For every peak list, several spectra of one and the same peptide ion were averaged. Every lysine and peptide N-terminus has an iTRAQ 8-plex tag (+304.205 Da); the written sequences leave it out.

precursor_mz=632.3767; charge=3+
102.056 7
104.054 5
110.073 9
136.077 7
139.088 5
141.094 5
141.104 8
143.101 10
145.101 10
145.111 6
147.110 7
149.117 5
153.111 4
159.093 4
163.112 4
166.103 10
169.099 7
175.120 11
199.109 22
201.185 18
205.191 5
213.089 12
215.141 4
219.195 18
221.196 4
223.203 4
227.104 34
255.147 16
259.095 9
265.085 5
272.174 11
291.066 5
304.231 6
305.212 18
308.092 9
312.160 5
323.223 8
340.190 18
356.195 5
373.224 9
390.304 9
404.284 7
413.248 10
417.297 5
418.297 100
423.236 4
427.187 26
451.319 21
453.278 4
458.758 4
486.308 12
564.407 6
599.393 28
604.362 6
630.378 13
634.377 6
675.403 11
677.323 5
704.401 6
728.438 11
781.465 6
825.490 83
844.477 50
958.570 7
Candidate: LPDVDLLPELITPR
Confidence: almost certain, 99%
Theoretical neutral mass: 1894.1082 Da
Source protein: Cysteine desulfurase CsdA (csdA, Q46925)
Organism: Escherichia coli
Peak identities: 175.120 [y1], 272.174 [y2], 373.224 [y3], 486.308 [y4], 599.393 [y5], 728.438 [y6], 825.490 [y7], 413.248 [y7 2+], 418.297 [b1], 630.378 [b3], 844.477 [b5], 255.147 [y2-NH3], 356.195 [y3-NH3], 390.304 [a1], 199.109 [int. TP], 213.089 [int. PD], 215.141 [int. IT], 227.104 [int. PE], 312.160 [int. PDV], 340.190 [int. LPE], 427.187 [int. PDVD], 453.278 [int. LLPE], 102.056 [immonium E], 305.212 [whole tag]

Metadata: The sample was prepared from Escherichia coli. Method used for fragmentation: HCD.